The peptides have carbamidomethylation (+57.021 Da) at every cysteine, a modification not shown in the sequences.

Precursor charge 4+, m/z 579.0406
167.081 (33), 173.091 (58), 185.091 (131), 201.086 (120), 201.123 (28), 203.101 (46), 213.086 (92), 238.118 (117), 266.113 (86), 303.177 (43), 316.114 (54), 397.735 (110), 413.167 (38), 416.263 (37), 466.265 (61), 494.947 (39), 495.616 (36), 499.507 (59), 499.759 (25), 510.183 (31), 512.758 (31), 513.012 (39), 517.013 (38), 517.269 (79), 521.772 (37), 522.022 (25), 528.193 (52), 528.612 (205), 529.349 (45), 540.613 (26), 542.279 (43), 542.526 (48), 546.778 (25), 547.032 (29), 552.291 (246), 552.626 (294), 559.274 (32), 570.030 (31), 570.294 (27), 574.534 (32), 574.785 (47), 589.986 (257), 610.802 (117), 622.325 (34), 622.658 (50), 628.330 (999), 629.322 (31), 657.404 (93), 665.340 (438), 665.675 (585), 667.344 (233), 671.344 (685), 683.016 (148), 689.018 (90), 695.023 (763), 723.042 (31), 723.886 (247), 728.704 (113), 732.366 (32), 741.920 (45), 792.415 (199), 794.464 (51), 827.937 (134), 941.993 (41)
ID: ETAEDIAHLLCEHHQLIGAR
Confidence in the match: 0.99
Modified residues: only the fixed ones | Formula: C98H157N31O32S | Neutral mass: 2312.133 Da | Order not fixed by the main ion series: C11-E12, G18-R20
Matched peaks:
303.177  y3
416.263  y4
529.349  y5
657.404  y6
794.464  y7
397.735  y7++
466.265  y8++
610.802  y10++
667.344  y11++
723.886  y12++
792.415  y13++
528.612  y13+++
827.937  y14++
552.291  y14+++
589.986  y15+++
941.993  y16++
628.330  y16+++
671.344  y17+++
695.023  y18+++
728.704  y19+++
546.778  y19++++
213.086  b2-H2O
413.167  b4-H2O
528.193  b5-H2O
203.101  a2
574.534  p-H2O++++
574.785  p-NH3++++
173.091  int. TA
201.086  int. AE
316.114  int. AED
547.032  y19++++ iso1
552.626  y14+++ iso1

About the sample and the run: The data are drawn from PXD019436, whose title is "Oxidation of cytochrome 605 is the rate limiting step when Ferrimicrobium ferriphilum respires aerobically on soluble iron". The sample was prepared from Ferrimicrobium acidiphilum DSM 19497. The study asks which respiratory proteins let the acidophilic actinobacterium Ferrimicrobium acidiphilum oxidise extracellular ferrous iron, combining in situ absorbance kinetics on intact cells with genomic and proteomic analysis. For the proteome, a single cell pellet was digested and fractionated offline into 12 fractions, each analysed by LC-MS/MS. Experimental condition: strain: DSM 19497; material: cells. enzyme=trypsin. How were the spectra acquired? On Orbitrap Fusion, using HCD.